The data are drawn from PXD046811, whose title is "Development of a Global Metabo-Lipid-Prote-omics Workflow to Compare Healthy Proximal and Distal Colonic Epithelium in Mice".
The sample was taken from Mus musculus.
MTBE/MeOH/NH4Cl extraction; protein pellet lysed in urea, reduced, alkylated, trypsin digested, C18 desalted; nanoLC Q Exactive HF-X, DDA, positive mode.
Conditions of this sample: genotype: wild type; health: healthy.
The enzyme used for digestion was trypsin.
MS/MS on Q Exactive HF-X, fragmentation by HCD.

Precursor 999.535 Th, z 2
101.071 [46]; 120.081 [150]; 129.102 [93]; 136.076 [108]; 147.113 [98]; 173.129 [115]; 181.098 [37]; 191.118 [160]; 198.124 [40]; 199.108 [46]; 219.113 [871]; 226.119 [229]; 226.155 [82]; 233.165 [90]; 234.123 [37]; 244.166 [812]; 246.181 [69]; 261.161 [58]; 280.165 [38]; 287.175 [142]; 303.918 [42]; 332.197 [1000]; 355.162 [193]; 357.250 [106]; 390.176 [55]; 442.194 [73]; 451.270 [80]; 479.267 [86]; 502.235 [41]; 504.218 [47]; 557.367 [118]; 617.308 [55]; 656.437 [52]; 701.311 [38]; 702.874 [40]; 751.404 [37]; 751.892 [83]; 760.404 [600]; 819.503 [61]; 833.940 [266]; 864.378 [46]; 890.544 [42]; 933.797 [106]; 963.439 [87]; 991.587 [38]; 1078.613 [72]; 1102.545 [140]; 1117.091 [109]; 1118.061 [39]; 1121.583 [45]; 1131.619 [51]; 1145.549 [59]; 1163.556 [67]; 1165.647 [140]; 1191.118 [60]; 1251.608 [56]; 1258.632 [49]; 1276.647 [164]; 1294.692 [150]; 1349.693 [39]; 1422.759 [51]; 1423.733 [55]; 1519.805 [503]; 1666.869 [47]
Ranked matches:
1. AFIFPQESSTAYVSLIPK (prob. 99%)
Mods: none; Chemical formula: C95H144N20O27; Matched intensity: 78%; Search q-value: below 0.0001; Precursor neutral mass: 1997.055 Da
Assignments:
147.113  y1
244.166  y2
357.250  y3
557.367  y5
656.437  y6
819.503  y7
890.544  y8
991.587  y9
1078.613  y10
1165.647  y11
1294.692  y12
1422.759  y13
1519.805  y14
760.404  y14^2+
1666.869  y15
833.940  y15^2+
219.113  b2
332.197  b3
479.267  b4
129.102  y1-H2O
226.155  y2-H2O
702.874  y13-H2O^2+
751.404  y14-H2O^2+
751.892  y14-NH3^2+
191.118  a2
451.270  a4
198.124  internal PQ-CO
226.119  internal PQ
233.165  internal FI-CO
261.161  internal FI
355.162  internal PQE
442.194  internal PQES
502.235  internal FPQE
101.071  imm. Q
120.081  imm. F
136.076  imm. Y